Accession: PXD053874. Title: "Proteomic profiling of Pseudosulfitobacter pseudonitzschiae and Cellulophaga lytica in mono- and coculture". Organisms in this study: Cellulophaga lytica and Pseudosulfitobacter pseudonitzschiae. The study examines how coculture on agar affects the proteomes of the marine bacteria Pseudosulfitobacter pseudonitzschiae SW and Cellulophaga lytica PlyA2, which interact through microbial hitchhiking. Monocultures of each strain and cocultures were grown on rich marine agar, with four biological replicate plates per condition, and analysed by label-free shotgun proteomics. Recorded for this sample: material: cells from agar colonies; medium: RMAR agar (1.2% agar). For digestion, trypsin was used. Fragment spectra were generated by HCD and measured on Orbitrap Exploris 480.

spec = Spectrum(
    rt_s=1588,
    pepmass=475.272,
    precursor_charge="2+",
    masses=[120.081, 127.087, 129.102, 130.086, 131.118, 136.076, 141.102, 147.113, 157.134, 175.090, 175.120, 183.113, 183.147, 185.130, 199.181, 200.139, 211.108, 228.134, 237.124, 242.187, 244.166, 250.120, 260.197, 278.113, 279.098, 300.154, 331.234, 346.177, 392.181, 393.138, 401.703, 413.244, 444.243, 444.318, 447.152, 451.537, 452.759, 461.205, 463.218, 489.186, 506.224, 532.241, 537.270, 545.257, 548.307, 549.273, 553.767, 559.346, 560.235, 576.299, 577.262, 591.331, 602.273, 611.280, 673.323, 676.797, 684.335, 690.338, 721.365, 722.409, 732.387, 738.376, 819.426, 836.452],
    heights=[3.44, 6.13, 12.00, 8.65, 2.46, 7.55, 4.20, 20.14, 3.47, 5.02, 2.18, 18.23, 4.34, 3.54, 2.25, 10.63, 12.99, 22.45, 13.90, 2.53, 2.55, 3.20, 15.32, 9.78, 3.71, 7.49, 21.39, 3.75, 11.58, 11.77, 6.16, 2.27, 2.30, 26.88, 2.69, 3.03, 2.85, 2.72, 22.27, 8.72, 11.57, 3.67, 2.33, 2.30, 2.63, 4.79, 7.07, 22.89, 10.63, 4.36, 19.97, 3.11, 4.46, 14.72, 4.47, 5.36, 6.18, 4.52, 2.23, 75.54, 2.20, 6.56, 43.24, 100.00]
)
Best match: INYDIAIK (secure, 99%)
Backbone bonds with an ion: 7 of 7 | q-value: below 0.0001 | Protein: Phytoene desaturase (Celly_0458, F0R9H1) | Protein's organism: Cellulophaga lytica | Observed mass: 948.529 Da
Explained peaks:
- y1, 147.113
- y2, 260.197
- y3, 331.234
- y4, 444.318
- y5, 559.346
- y6, 722.409
- y7, 836.452
- b2, 228.134
- b4, 506.224
- y1-H2O, 129.102
- y1-NH3, 130.086
- y2-H2O, 242.187
- y7-NH3, 819.426
- b2-NH3, 211.108
- b6-NH3, 673.323
- a2, 200.139
- IA-CO internal, 157.134
- IA internal, 185.130
- NY-CO internal, 250.120
- NY internal, 278.113
- YD internal, 279.098
- DIA internal, 300.154
- YDI internal, 392.181
- NYD internal, 393.138
- YDIA internal, 463.218
- immonium Y, 136.076